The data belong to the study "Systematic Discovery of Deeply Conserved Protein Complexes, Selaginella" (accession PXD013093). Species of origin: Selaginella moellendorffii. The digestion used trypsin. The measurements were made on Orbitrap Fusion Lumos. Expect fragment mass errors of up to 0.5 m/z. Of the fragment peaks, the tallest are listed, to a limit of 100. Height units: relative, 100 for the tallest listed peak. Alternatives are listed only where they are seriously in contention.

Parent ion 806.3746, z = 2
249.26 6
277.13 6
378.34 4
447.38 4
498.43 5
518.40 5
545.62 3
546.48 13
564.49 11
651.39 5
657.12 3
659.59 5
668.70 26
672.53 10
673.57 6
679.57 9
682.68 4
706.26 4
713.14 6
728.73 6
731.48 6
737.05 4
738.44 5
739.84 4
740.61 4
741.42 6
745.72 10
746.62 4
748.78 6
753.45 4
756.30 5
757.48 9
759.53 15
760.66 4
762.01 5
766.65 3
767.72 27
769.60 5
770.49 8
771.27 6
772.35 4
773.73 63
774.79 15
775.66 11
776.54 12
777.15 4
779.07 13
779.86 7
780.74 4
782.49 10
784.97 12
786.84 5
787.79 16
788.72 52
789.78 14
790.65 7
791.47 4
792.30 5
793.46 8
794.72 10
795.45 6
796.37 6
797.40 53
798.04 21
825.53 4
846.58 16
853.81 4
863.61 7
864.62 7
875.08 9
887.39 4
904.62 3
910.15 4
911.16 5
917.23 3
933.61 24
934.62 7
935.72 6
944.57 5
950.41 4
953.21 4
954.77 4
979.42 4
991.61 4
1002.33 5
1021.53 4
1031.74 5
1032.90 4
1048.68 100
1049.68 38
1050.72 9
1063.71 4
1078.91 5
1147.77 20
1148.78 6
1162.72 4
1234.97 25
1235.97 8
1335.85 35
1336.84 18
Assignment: YLTSVDSSSSSSTYK
Confidence: 99%
PTMs: none
Calculated monoisotopic mass: 1610.7312 Da
Precursor error: +2.2 ppm
Intensity explained: 41%
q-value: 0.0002
Observed mass: 1610.735 Da
Stretches of unproven order: Y1-L2, S12-K15
Fragment matches: [(498.43, "y4"), (672.53, "y6"), (759.53, "y7"), (846.58, "y8"), (933.61, "y9"), (1048.68, "y10"), (1147.77, "y11"), (1335.85, "y13"), (668.70, "y13^2"), (378.34, "b3"), (564.49, "b5"), (679.57, "b6"), (766.65, "b7"), (447.38, "b4-18"), (546.48, "b5-18"), (249.26, "a2"), (797.40, "precursor-18^2"), (673.57, "y6 isotope"), (760.66, "y7 isotope"), (934.62, "y9 isotope"), (1049.68, "y10 isotope"), (1148.78, "y11 isotope"), (1336.84, "y13 isotope")]